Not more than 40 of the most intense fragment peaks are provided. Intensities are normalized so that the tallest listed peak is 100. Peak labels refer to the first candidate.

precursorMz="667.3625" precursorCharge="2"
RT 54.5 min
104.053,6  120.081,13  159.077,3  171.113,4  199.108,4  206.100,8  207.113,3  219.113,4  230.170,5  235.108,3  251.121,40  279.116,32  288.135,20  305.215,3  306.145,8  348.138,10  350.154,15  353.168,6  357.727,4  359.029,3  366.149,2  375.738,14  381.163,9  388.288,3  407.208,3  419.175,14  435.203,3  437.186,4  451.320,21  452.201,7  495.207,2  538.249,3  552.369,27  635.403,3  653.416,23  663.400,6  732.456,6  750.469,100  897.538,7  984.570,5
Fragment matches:
m/z 451.320: y1 +K[TMTpro]
m/z 552.369: y2 +T
m/z 653.416: y3 +T
m/z 750.469: y4 +P
m/z 375.738: y4^2
m/z 897.538: y5 +F
m/z 984.570: y6 +S
m/z 279.116: b2 +MF
m/z 350.154: b3 +A
m/z 437.186: b4 +S
m/z 635.403: y3-H2O
m/z 732.456: y4-H2O
m/z 419.175: b4-H2O
m/z 251.121: a2
m/z 159.077: internal AS
m/z 171.113: internal PT-CO
m/z 199.108: internal PT
m/z 207.113: internal SF-CO
m/z 219.113: internal FA
m/z 235.108: internal SF
m/z 288.135: internal FAS-H2O
m/z 306.145: internal FAS
m/z 104.053: Imm-M
m/z 120.081: Imm-F
m/z 305.215: tag ion
Match: MFASFPTTK[TMTpro] [confident, 99%]
Modifications: a TMTpro tag on K9; Chemical formula: C56[13C]7H97N11[15N]2O16S; Theoretical neutral mass: 1332.7072 Da; Share of listed intensity explained: 84%; Residues the ladder does not order: M1-F2

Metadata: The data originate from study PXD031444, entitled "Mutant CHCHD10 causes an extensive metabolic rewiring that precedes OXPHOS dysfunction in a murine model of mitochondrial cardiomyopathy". The biological material was derived from Mus musculus. Experimental condition: material: heart. For digestion, trypsin was used. Acquired on Orbitrap Fusion Lumos with HCD.